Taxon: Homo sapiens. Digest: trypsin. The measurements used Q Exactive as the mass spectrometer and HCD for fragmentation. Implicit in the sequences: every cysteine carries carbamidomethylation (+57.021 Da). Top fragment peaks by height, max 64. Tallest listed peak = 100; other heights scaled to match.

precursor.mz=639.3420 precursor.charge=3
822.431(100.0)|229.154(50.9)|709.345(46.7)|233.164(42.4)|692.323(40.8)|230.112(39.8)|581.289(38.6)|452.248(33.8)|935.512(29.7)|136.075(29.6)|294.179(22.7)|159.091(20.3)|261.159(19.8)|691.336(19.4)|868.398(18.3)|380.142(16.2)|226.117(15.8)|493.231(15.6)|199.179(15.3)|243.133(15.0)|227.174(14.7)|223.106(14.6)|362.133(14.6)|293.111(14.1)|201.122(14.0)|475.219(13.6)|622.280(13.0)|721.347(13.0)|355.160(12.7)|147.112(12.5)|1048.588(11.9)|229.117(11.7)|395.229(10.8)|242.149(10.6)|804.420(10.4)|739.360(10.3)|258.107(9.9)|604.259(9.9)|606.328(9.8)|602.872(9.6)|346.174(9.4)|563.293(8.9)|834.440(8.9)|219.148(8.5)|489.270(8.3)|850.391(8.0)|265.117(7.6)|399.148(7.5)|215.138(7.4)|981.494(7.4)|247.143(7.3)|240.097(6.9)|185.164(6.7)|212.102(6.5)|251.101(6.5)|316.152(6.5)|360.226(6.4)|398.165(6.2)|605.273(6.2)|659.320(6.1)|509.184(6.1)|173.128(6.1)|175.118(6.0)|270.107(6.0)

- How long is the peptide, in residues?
  Residues: 16.

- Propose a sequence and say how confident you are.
  LFVESYELILQEGTFK
Certainty: very high
Other candidates: none

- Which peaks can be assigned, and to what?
  m/z 136.075: imm. Y
m/z 147.112: y1
m/z 199.179: int LI-CO
m/z 201.122: int VE-CO
m/z 215.138: int EL-CO
m/z 219.148: int FV-CO
m/z 223.106: int SY-CO
m/z 227.174: int LI
m/z 229.117: int VE
m/z 230.112: int QE-CO
m/z 233.164: a2
m/z 240.097: int QE-H2O
m/z 242.149: int LQ
m/z 243.133: int EL
m/z 247.143: int FV
m/z 251.101: int SY
m/z 258.107: int QE
m/z 261.159: b2
m/z 265.117: int YE-CO
m/z 293.111: int YE
m/z 294.179: y2
m/z 346.174: y6-H2O^2
m/z 360.226: b3
m/z 362.133: int ESY-H2O
m/z 380.142: int ESY
m/z 395.229: y3
m/z 452.248: y4
m/z 489.270: b4
m/z 509.184: int ESYE
m/z 581.289: y5
m/z 691.336: y6-H2O
m/z 692.323: y6-NH3
m/z 709.345: y6
m/z 721.347: b6-H2O
m/z 739.360: b6
m/z 804.420: y7-H2O
m/z 822.431: y7
m/z 850.391: b7-H2O
m/z 868.398: b7
m/z 935.512: y8
m/z 981.494: b8
m/z 1048.588: y9

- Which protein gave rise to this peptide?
  Mucin-5B (MUC5B, Q9HC84), residues 957 to 972.

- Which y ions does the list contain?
  y1, y2, y3, y4, y5, y6, y7, y8 and y9.